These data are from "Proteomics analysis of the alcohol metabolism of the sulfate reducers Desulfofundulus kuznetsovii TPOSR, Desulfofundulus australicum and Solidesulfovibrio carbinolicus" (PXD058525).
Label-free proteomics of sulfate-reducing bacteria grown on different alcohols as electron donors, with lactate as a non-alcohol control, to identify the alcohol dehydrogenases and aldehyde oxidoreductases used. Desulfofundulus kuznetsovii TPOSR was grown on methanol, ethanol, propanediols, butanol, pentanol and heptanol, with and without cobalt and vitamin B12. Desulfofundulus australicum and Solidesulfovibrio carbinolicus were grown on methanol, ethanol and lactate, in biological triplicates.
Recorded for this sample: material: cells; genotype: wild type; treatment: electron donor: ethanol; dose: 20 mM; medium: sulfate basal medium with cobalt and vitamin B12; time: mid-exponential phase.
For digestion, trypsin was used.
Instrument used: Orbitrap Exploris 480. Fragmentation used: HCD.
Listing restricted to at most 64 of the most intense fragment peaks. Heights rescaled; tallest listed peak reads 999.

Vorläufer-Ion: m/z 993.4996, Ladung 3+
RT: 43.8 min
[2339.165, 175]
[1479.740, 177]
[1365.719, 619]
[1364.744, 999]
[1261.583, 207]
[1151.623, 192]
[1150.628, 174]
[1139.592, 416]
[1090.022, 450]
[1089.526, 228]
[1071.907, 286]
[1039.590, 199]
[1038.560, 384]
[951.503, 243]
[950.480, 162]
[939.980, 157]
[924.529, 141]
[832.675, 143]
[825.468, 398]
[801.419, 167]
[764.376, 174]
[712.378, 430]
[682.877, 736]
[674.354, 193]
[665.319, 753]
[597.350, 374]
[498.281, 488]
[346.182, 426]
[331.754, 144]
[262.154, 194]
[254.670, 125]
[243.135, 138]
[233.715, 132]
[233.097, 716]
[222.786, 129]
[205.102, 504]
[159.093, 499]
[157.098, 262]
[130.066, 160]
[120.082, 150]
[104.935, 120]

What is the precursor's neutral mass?
It comes to 2977.477 Da, via (m/z − 1.00728) × 3.

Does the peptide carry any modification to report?
The answer is no.

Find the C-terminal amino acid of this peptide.
That is arginine (R).

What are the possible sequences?
TMLLENVWDYSFDPQTNVIDVHVSR
ID confidence: probable, 90%

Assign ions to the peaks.
120.08 = Imm-F, 159.09 = Imm-W, 205.10 = a2, 233.10 = b2, 243.14 = internal-LE, 262.15 = y2, 346.18 = b3, 498.28 = y4, 597.35 = y5, 674.35 = y12-NH3++, 682.88 = y12++, 712.38 = y6, 801.42 = b7, 825.47 = y7, 924.53 = y8, 1038.56 = y9, 1089.53 = y18++, 1090.02 = y18++ iso1, 1364.74 = y12, 1479.74 = y13

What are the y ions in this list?
y2, y4, y5, y6, y7, y8, y9, y12, y13 and y18.